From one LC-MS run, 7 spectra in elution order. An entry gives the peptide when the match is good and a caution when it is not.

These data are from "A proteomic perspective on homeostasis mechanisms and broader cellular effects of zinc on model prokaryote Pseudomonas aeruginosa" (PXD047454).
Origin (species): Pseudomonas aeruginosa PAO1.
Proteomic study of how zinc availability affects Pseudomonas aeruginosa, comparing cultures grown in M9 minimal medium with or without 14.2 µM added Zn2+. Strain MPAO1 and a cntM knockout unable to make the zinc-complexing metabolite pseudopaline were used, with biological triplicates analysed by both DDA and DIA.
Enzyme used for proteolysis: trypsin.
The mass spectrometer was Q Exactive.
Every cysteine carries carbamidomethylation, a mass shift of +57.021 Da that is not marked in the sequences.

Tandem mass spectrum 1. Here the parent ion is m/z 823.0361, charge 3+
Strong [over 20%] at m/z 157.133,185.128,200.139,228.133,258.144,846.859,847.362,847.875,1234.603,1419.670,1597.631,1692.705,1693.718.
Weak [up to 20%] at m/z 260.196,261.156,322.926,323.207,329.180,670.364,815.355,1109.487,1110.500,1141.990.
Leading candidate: AISGINAM(ox)PPKGTCADCSDDELK as its M+1 isotope
Est. probability: 60%
Not ruled out: -
Assignments: a2 = 157.133 | b2 = 185.128 | int. ISG = 258.144 | y2 = 260.196 | int. PPK = 323.207 | b4 = 329.180 | y15(2+) = 846.859 | y15(2+) M+1 = 847.362 | y15 = 1692.705 | y15 M+1 = 1693.718

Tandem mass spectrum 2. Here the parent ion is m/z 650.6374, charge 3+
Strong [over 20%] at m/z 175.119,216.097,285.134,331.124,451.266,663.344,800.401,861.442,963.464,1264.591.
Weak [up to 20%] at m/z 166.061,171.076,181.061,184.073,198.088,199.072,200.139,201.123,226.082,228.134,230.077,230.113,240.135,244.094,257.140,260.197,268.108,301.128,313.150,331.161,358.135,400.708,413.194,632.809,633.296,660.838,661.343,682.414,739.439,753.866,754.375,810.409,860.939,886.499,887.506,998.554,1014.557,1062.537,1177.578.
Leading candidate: TNDQNLSDVYHPDLYR
Est. probability: 99%
Not ruled out: -
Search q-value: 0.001
Organism: Pseudomonas aeruginosa
Assignments: y1 = 175.119 | b2-H2O = 198.088 | b2-NH3 = 199.072 | int. NL-CO = 200.139 | int. LS = 201.123 | b2 = 216.097 | int. NL = 228.134 | int. ND = 230.077 | int. DQ = 244.094 | int. YH = 301.128 | b3 = 331.124 | int. NDQ = 358.135 | y6(2+) = 400.708 | y3 = 451.266 | y10(2+) = 632.809 | y5 = 663.344 | y6 = 800.401 | y13(2+) = 810.409 | y7 = 963.464 | y8 = 1062.537 | y9 = 1177.578 | y10 = 1264.591

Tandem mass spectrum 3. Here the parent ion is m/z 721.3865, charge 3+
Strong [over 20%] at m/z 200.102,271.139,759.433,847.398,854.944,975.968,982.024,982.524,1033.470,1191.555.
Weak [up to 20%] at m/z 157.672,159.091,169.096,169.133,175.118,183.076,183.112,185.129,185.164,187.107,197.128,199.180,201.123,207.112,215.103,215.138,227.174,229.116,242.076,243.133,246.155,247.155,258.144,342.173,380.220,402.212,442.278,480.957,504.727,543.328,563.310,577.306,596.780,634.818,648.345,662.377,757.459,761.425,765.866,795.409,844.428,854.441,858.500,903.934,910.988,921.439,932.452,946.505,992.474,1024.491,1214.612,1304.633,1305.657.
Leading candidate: AQAAIADGSLAAEIVPVTVTSR with a sodium ion in place of a proton (+21.982 Da) (unlocalised)
Est. probability: 90%
Not ruled out: -
Organism: Pseudomonas aeruginosa
Assignments: int. VP-CO = 169.133 | y1 = 175.118 | b2-NH3 = 183.076 | int. SL-H2O = 183.112 | int. AI = 185.129 | int. VP = 197.128 | b2 = 200.102 | int. SL = 201.123 | int. GSL = 258.144 | b3 = 271.139 | b4 = 342.173 | y7(2+) = 380.220 | y5 = 563.310 | y6 = 662.377 | y7 = 759.433 | y17(2+) = 854.441 | y8 = 858.500 | y18(2+) = 910.988 | y19(2+) = 946.505 | y20(2+) = 982.024 | y20(2+) M+1 = 982.524 | b13 = 1191.555 | b14 = 1304.633

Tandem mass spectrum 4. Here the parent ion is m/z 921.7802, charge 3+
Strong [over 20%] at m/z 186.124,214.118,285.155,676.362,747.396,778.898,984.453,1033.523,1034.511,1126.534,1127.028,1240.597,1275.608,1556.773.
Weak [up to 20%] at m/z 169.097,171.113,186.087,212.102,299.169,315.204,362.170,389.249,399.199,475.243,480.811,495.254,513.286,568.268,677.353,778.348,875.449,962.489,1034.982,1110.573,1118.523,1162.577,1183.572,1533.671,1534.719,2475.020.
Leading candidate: NVANIGQVANQVAGGADEASQASAELTR with a sodium ion in place of a proton (+21.982 Da); the site is not settled
Est. probability: 40%
Not ruled out: -
Assignments: int. VA = 171.113 | int. AN = 186.087 | a2 = 186.124 | b2 = 214.118 | b3 = 285.155 | int. ANI = 299.169 | y3 = 389.249 | b4 = 399.199 | b5-NH3 = 495.254 | y6 = 676.362 | y7 = 747.396 | y16(2+) = 778.348 | y8 = 875.449 | y9 = 962.489 | y20(2+) = 984.453 | y10 = 1033.523 | y23(2+) = 1126.534 | y23(2+) M+1 = 1127.028 | y11 = 1162.577 | y26(2+) = 1275.608

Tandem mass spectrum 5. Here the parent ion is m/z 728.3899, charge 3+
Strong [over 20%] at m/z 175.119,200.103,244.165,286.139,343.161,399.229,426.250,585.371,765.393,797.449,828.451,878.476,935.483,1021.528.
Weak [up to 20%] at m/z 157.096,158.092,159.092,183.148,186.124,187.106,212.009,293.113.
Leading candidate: AAGLDVFEREPLSPDSPLLR as its M+1 isotope
Est. probability: 90%
Not ruled out: -
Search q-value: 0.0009
Organism: Pseudomonas aeruginosa
Assignments: y1-NH3 = 158.092 | y1 = 175.119 | b3 = 200.103 | int. GLD = 286.139 | y7(2+) = 399.229 | y5 = 585.371 | y7 = 797.449 | y16(2+) = 935.483

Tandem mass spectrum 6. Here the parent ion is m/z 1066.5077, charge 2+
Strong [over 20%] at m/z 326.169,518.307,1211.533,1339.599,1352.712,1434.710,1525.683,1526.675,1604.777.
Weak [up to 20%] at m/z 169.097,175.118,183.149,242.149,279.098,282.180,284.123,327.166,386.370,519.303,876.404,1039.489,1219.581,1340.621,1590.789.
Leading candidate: PIDPALWQGDYENDPVFR
Est. probability: 90%
Not ruled out: -
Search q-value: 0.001
Organism: Pseudomonas aeruginosa
Assignments: int. PA = 169.097 | y1 = 175.118 | a2 = 183.149 | int. DY = 279.098 | int. PAL = 282.180 | int. DPA = 284.123 | b3 = 326.169 | y4 = 518.307 | y7 = 876.404 | y8 = 1039.489 | y10 = 1211.533 | y11 = 1339.599 | y12 = 1525.683 | y12 M+1 = 1526.675

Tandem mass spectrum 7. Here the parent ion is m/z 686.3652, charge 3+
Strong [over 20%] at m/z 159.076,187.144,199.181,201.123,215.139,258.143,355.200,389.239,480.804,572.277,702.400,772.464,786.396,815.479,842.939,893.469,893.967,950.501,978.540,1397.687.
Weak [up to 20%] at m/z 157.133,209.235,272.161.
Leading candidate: SAITITEAAQAYLAELLEK and a sodium ion in place of a proton (+21.982 Da), position not fixed by the fragments
Est. probability: 40%
Not ruled out: -
Assignments: b2 = 159.076 | int. IT-CO = 187.144 | int. IT = 215.139 | y2-H2O = 258.143 | b3 = 272.161 | b4-H2O = 355.200 | y3 = 389.239 | y6 = 702.400 | y14(2+) = 786.396 | y7 = 815.479 | y15(2+) = 842.939 | y16(2+) = 893.469 | y16(2+) M+1 = 893.967 | y8 = 978.540